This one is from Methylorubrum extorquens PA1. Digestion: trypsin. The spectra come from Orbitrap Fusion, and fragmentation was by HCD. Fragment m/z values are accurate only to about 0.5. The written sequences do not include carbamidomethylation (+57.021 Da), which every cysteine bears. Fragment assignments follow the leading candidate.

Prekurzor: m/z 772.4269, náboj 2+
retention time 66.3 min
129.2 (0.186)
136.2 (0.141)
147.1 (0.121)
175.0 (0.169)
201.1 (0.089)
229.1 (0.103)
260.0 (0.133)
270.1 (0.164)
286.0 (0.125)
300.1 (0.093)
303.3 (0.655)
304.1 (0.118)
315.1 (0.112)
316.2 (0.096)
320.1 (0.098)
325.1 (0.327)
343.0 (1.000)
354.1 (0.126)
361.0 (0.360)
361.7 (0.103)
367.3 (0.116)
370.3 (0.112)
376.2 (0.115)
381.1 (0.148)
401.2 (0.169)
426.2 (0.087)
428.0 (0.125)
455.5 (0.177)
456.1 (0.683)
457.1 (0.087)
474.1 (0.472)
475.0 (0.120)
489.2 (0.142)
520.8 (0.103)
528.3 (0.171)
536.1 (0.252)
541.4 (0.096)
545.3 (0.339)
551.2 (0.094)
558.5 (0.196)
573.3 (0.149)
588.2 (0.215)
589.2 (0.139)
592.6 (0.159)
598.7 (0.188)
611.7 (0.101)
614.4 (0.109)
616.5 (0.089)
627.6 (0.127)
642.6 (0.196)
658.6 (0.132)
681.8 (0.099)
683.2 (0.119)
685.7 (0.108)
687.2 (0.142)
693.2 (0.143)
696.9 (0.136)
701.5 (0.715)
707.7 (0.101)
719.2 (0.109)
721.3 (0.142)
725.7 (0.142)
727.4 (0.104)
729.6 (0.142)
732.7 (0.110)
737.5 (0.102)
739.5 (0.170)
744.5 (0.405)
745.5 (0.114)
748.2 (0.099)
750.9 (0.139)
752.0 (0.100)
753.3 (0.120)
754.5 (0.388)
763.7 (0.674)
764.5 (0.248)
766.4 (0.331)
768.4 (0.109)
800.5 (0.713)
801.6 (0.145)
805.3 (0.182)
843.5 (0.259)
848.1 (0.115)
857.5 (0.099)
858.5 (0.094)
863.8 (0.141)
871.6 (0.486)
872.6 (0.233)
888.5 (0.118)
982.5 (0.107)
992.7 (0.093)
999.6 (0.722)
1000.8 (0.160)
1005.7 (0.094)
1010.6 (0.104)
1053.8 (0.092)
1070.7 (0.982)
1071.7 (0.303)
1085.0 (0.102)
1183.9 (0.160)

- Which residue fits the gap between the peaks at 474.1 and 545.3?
  Observed difference: 71.2. Matching residue: alanine (A). Residue mass: 71.0.

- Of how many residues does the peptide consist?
  Length: 14 residues.

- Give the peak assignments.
  y1+ (175.0); b2+ (260.0); y2+ (303.3); b3+ (361.0); b4-H2O+ (456.1); b4-H2O+ isotope (457.1); b4+ (474.1); b4+ isotope (475.0); y4+ (489.2); y10++ (536.1); b5+ (545.3); y5+ (588.2); y11++ (592.6); y6+ (701.5); b7-NH3+ (727.4); b7+ (744.5); b7+ isotope (745.5); precursor-H2O++ (763.7); y7+ (800.5); y7+ isotope (801.6); b8+ (843.5); y8+ (871.6); y8+ isotope (872.6); y9+ (999.6); y9+ isotope (1000.8); y10+ (1070.7); y10+ isotope (1071.7); y11+ (1183.9)

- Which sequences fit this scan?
  [+43.0058]-DTTLAQAVIVADKR
Match confidence: strong
Lower-ranked matches: -

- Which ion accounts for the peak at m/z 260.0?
  Ion b2+ is the peak at m/z 260.0: the first 2 residues (DT), charge 1+.

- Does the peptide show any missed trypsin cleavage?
  Yes: after K13 (1 in all).

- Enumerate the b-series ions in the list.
  b2, b3, b4, b5, b7 and b8.